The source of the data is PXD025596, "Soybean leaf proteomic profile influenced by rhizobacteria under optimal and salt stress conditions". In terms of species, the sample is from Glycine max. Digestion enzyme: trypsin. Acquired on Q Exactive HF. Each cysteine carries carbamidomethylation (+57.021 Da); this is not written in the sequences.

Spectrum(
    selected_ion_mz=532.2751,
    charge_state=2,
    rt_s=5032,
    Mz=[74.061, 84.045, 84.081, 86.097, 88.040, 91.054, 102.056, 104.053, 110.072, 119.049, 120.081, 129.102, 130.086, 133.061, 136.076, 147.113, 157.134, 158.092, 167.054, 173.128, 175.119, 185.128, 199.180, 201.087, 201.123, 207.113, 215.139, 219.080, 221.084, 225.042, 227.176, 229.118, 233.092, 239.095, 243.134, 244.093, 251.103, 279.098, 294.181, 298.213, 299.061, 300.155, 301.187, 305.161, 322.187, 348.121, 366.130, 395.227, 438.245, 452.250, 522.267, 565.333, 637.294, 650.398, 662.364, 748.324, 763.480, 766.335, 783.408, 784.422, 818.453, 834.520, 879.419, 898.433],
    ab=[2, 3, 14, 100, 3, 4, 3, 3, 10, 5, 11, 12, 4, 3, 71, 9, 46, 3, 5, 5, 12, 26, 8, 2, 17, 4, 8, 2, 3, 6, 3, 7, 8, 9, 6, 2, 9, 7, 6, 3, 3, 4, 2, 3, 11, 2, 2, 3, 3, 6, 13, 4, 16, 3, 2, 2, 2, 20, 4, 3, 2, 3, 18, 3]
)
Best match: ALLEDAEFR, 99%
Modifications: none | Formula: C47H74N12O16 | Observed mass: 1062.536 Da | Residues whose order the peaks leave open: A1-L2, A6-E7
Peak labels: imm L/I (86.097) | a2 (157.134) | b2 (185.128) | y6 (766.335) | y7 (879.419) | y5 (637.294) | y4 (522.267) | y1 (175.119) | imm F (120.081) | y2 (322.187) | internal LL-CO (199.180) | internal LE-CO (215.139) | internal LE (243.134) | y1-NH3 (158.092) | imm E-H2O (84.045) | imm D (88.040) | imm E (102.056) | y2-NH3 (305.161) | internal LL (227.176) | b3 (298.213) | internal AE (201.087) | y6-H2O (748.324)
Likely co-fragmented peptide: YDSMLGTFK (2+, m/z 531.25): y1 (147.113) | b2 (279.098) | y2 (294.181) | b3 (366.130) | y3 (395.227) | y4 (452.250) | y5 (565.333) | y7 (783.408) | y8 (898.433)